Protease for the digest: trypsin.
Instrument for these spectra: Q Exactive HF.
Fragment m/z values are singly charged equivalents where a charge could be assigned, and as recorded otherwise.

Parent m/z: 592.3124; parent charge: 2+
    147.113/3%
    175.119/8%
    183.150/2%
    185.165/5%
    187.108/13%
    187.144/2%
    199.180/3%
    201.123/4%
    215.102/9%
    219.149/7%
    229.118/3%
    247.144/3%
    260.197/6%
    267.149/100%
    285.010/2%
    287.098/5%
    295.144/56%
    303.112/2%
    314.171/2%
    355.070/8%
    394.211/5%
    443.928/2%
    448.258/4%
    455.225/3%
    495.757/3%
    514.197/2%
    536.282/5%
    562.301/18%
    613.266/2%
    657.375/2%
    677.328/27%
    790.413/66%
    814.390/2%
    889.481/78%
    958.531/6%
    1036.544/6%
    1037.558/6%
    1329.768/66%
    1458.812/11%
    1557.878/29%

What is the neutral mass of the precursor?
The m/z less the proton mass (1.00728), all multiplied by 2, is 1182.610 Da.

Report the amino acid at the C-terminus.
That is lysine (K).

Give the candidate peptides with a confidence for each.
FFVLDNGMLK - 99%

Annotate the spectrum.
147.113 [y1]; 260.197 [y2]; 448.258 [y4]; 562.301 [y5]; 677.328 [y6]; 790.413 [y7]; 889.481 [y8]; 1036.544 [y9]; 295.144 [b2]; 394.211 [b3]; 267.149 [a2]; 201.123 [internal LD-CO]; 219.149 [internal FV-CO]; 229.118 [internal LD]; 247.144 [internal FV]; 287.098 [internal DNG]; 303.112 [internal NGM]

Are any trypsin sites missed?
No, none.

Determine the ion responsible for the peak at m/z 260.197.
That peak, m/z 260.197, is y2: the last 2 residues (LK), charge 1+.

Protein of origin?
Oxysterol-binding protein-related protein 6 (Osbpl6, Q8BXR9), residues 108 to 117.

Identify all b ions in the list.
b2 and b3.